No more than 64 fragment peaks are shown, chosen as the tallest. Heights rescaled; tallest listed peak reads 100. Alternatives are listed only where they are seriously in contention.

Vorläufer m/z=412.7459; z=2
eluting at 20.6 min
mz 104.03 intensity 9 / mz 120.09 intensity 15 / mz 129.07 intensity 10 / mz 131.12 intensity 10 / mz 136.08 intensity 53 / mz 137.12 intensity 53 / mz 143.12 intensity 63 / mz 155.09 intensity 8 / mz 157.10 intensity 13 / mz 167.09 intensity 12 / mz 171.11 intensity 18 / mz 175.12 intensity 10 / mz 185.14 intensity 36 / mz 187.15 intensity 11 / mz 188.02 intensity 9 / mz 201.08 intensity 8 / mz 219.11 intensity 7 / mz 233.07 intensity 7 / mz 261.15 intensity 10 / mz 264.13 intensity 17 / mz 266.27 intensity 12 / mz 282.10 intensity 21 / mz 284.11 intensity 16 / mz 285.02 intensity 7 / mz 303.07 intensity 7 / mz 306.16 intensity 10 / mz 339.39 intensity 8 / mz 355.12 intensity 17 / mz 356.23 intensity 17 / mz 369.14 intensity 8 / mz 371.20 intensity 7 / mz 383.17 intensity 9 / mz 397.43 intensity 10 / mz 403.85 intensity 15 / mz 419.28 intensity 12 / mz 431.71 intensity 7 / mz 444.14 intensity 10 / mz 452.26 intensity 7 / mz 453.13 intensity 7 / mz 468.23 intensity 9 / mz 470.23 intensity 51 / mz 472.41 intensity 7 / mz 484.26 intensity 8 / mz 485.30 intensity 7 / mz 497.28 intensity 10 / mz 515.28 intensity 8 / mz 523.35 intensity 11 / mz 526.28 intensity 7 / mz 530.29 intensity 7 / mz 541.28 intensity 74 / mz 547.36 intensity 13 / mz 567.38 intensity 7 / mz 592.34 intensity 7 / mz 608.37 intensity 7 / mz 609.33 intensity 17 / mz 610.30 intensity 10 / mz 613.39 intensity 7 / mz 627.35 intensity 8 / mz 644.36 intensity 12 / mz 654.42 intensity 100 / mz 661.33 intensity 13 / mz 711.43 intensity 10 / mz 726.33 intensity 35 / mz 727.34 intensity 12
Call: AVLASTPR(+10.01) (prob. 99%)
Elemental formula: C29[13C]6H63N7[15N]4O11
Protein match: MMS19 nucleotide excision repair protein homolog (MMS19, Q96T76)
Species: Homo sapiens
Residues whose order the peaks leave open: A1-V2
Labelled peaks: 143.12 (a_2) | 167.09 (y_1-H2O) | 171.11 (b_2) | 185.14 (y_1) | 264.13 (y_2-H2O) | 282.10 (y_2) | 284.11 (b_3) | 355.12 (b_4) | 383.17 (y_3) | 403.85 (parent-H2O++) | 452.26 (y_4-H2O) | 453.13 (y_4-NH3) | 470.23 (y_4) | 515.28 (a_6) | 526.28 (b_6-NH3) | 541.28 (y_5) | 654.42 (y_6)

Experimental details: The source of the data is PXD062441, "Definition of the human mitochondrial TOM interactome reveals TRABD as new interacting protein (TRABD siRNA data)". Sample: Homo sapiens. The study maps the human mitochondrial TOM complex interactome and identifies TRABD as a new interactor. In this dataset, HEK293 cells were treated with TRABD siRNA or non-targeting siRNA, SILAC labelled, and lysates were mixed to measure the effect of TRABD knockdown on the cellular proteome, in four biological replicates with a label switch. Sample conditions: strain: HEK293 Flp-In T-REx; material: whole cell lysate; medium: SILAC DMEM high glucose with 10% dialyzed FBS; time: 72 h after siRNA transfection; silac mix: TRABD siRNA versus non-targeting siRNA. Digestion of the proteins employed trypsin. The instrument in this experiment was Orbitrap Ascend; ions were fragmented by HCD. Fragment masses are of low resolution, good to about 0.5 m/z.